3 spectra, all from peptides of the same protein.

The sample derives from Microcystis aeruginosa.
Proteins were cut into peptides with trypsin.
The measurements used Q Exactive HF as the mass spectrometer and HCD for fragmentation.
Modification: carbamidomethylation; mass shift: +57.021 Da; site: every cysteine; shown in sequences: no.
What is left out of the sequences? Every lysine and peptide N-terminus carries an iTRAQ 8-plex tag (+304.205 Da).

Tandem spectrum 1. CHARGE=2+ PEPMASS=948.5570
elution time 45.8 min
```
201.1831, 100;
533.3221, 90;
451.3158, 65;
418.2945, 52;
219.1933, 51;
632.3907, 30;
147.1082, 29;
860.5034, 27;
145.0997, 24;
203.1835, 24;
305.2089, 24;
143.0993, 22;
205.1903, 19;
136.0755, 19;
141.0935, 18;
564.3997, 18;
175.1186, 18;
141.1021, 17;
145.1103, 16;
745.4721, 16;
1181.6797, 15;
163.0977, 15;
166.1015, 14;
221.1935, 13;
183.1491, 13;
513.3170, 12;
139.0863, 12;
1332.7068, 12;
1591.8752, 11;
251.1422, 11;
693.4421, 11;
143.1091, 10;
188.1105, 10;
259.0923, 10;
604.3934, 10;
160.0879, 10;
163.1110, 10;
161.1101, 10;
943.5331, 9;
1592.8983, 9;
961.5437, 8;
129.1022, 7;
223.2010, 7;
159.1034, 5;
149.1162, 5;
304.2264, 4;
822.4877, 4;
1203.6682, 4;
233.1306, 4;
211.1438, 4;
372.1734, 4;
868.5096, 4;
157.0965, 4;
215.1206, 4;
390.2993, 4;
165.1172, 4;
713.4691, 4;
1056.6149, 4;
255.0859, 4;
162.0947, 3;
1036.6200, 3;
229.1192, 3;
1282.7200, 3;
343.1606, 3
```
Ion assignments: 533.3221 -> b2 | 451.3158 -> y1 | 418.2945 -> b1 | 632.3907 -> b3 | 860.5034 -> b5 | 305.2089 -> tag ion | 564.3997 -> y2 | 745.4721 -> b4 | 1332.7068 -> b9 | 693.4421 -> y3 | 604.3934 -> a3 | 943.5331 -> b6-18 | 961.5437 -> b6 | 822.4877 -> y4 | 1203.6682 -> b8 | 372.1734 -> internal LEE | 390.2993 -> a1 | 1056.6149 -> b7-18 | 1036.6200 -> y6
Candidate: LDVLDTLEEIK
ID confidence: 99%
Not ruled out: -

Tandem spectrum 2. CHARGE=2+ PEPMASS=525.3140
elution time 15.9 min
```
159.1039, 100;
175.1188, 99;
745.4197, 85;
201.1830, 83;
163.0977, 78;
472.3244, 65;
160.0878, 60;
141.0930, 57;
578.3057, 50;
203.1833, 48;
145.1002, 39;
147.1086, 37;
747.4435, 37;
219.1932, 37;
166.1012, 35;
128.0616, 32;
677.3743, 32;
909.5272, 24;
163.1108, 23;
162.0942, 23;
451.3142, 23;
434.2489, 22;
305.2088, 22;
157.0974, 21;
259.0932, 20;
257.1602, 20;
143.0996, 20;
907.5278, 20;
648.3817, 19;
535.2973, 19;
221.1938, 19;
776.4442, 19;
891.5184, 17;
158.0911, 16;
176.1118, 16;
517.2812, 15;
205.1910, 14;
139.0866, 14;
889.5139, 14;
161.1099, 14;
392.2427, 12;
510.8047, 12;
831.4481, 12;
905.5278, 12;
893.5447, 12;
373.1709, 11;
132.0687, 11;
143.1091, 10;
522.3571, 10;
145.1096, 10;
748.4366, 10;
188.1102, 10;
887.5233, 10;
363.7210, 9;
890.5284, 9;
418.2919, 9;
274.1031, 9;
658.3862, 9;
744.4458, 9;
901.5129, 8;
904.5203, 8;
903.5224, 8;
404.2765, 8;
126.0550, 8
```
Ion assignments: 175.1188 -> y1 | 472.3244 -> y4 | 578.3057 -> b3 | 677.3743 -> b4 | 257.1602 -> y2-17 | 776.4442 -> b5 | 158.0911 -> y1-17 | 392.2427 -> b1 | 658.3862 -> y6
Candidate: SADVVVR
ID confidence: 98%
Not ruled out: -

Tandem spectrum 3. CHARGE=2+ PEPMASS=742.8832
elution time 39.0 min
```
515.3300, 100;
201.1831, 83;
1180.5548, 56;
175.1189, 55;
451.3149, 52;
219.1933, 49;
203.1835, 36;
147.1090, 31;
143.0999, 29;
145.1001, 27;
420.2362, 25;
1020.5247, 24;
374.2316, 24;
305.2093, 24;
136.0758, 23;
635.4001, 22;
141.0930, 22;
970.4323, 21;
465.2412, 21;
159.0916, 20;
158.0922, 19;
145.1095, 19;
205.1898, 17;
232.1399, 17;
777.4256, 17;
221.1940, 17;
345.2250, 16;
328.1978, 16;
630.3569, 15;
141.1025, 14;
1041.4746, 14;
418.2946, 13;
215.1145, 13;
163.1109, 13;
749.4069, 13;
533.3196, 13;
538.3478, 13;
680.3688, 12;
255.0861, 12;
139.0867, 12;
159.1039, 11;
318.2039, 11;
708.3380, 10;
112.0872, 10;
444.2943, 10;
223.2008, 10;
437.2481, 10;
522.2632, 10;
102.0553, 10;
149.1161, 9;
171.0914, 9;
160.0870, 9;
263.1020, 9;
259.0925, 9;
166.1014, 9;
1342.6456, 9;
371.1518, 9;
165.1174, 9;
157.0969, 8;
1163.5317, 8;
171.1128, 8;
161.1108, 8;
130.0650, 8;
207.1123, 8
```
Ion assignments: 515.3300 -> y5 | 175.1189 -> y1 | 1020.5247 -> y9 | 970.4323 -> b5 | 465.2412 -> b1 | 159.0916 -> imm. W | 158.0922 -> y1-17 | 232.1399 -> y2 | 777.4256 -> y7 | 345.2250 -> y3 | 328.1978 -> y3-17 | 630.3569 -> y6 | 1041.4746 -> b6 | 215.1145 -> y2-17 | 708.3380 -> b3 | 112.0872 -> imm. R-17 | 444.2943 -> y4 | 437.2481 -> a1 | 522.2632 -> b2
Candidate: CGWFDAVIGR
ID confidence: 99%
Not ruled out: -

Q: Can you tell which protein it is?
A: Adenylosuccinate synthetase (purA, B0JXF6).

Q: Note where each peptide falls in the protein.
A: SADVVVR (26-32), CGWFDAVIGR (306-315), LDVLDTLEEIK (331-341).

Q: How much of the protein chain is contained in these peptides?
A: 6% coverage, from 28 of 447 residues.